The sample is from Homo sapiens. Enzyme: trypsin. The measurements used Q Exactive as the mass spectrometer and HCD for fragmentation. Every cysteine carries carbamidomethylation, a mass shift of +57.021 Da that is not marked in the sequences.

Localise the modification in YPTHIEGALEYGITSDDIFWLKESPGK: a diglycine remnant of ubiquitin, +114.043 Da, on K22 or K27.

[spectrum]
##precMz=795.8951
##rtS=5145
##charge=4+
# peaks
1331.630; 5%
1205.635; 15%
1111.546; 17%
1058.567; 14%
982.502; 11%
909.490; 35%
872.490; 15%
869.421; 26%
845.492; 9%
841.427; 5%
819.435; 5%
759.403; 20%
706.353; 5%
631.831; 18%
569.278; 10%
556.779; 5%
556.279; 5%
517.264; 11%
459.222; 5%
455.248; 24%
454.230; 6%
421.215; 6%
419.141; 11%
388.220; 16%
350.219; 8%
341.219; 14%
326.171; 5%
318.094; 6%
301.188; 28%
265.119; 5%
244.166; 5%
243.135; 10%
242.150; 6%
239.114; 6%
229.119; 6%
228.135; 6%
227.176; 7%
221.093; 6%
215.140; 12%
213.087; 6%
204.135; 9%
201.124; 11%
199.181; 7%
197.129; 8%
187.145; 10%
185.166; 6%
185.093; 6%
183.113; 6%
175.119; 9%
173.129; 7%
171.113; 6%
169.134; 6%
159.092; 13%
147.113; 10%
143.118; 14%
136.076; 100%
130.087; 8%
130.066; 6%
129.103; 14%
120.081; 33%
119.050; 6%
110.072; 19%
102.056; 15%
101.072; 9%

Checked against y3 at 301.188, y4 at 388.220 and y5 at 517.264: K22 fits, no fit for K27. The modification is located at K22, i.e. YPTHIEGALEYGITSDDIFWLK[+114.0429]ESPGK.

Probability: 99%
Marked peaks: immonium E 102.056, immonium H 110.072, immonium F 120.081, y1-H2O 129.103, y1-NH3 130.087, immonium Y 136.076, int(GI-CO) 143.118, y1 147.113, immonium W 159.092, int(GI) 171.113, int(SP) 185.093, int(IT-CO) 187.145, int(IT-H2O) 197.129, int(DI-CO) 201.124, y2 204.135, int(IT) 215.140, int(YG) 221.093, int(DI) 229.119, int(TH) 239.114, int(GAL) 242.150, int(IE) 243.135, y3 301.188, int(SDD) 318.094, y4 388.220, int(TSDD) 419.141, int(K[+114.0429]ES) 459.222, y5 517.264, b10^2 556.279, b10^2 isotope 556.779, y6 759.403, a8 841.427, b8 869.421, y7 872.490, b9 982.502, y8 1058.567, b10 1111.546, y9 1205.635, b12 1331.630